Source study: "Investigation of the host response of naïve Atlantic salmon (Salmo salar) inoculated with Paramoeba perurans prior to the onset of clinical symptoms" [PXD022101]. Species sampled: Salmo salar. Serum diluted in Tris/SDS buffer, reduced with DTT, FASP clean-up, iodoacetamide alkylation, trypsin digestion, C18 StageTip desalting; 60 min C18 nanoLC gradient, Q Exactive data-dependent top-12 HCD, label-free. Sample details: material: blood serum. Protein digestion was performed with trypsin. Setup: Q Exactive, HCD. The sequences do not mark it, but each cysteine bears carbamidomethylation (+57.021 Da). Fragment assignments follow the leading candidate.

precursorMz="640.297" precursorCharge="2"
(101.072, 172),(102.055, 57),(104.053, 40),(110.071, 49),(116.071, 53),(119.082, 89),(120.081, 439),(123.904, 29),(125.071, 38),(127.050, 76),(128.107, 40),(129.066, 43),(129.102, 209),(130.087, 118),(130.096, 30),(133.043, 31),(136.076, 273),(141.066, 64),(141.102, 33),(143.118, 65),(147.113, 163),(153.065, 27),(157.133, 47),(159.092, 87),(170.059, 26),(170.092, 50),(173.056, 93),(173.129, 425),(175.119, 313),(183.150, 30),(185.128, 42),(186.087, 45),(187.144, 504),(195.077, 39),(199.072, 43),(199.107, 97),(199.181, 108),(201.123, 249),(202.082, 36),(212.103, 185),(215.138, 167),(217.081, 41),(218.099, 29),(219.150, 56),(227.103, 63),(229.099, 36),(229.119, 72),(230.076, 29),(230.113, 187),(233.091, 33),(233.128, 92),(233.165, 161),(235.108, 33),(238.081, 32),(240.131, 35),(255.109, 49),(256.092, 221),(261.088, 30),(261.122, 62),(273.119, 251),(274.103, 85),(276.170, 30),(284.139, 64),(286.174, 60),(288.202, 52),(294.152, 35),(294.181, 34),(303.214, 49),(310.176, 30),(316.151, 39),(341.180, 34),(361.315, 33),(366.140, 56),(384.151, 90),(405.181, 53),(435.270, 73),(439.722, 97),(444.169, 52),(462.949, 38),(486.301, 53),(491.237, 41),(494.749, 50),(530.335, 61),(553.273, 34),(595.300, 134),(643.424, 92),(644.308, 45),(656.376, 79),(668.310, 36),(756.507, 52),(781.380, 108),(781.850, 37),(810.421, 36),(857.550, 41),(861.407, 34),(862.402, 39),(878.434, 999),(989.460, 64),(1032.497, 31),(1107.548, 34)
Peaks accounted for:
Q immonium 101.07
F immonium 120.08
C(cam) immonium 133.04
W immonium 159.09
b2 173.06
y1 175.12
b3-H2O 256.09
b3 274.10
y2 288.20
b4-H2O 384.15
y3 435.27
y6++ 439.72
int PWC 444.17
y4 595.30
y5 781.38
y6-NH3 861.41
y6 878.43
y7-NH3 989.46
y8 1107.55
Candidate: GDTQPWCFIR [confident]
Molecular formula: C57H82N16O16S | Cleavages seen: 8 of 9 | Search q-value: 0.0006 | Source protein: trypsin (habp2, A0A1S3N3C0) | Protein positions: 257-266 | Specificity: one end was not made by the enzyme